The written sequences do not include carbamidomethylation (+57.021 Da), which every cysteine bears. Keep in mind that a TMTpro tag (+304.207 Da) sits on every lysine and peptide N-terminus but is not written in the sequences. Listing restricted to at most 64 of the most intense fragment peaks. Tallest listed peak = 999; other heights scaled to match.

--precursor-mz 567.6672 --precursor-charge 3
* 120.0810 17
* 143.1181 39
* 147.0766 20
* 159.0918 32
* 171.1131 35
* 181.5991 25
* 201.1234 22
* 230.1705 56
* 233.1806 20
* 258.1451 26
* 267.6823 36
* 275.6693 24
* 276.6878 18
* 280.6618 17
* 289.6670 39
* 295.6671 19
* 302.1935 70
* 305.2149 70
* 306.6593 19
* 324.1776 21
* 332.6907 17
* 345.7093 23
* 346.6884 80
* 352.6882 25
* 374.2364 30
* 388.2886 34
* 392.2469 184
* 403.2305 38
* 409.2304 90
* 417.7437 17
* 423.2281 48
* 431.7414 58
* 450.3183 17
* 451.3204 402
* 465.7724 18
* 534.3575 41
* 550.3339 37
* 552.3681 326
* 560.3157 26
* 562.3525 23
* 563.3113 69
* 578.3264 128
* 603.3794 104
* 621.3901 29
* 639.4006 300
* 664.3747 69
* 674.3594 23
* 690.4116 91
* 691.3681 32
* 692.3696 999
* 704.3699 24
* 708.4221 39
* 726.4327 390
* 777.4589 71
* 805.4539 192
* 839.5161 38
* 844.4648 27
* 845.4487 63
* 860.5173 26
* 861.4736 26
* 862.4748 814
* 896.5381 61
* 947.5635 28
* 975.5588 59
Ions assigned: internal LG-CO 143.12; imm. W 159.09; internal LG 171.11; internal LS 201.12; internal GLS 258.15; y2-H2O 2+ 267.68; y2 2+ 276.69; whole tag 305.21; b1 392.25; y1 451.32; y2-H2O 534.36; a2 550.33; y2 552.37; b2-H2O 560.32; b2 578.33; y3-H2O 621.39; y3 639.40; a3 664.37; b3-H2O 674.36; b3 692.37; y4-H2O 708.42; y4 726.43; a4 777.46; b4 805.45; y5 839.52; b5-H2O 844.46; b5-NH3 845.45; b5 862.47; y6 896.54; a6 947.56; b6 975.56
First choice: SWNLGLSSTK, probability 99%
Mods: only the fixed ones | Elemental formula: C64[13C]14H127N15[15N]4O22 | Mass error: +2.6 ppm | Bonds covered: 9 of 9 | Protein: Cation-independent mannose-6-phosphate receptor (Igf2r, Q07113) | Protein positions: 681-690 | Species: Mus musculus | Residues the ladder does not order: none

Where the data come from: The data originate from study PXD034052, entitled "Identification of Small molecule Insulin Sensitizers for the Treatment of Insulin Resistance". organism=Mus musculus. Conditions of this sample: multiplex: pooled TMTpro-16plex channels of mixed experimental conditions. Enzyme used for proteolysis: trypsin. The spectra come from Orbitrap Eclipse, and fragmentation was by HCD.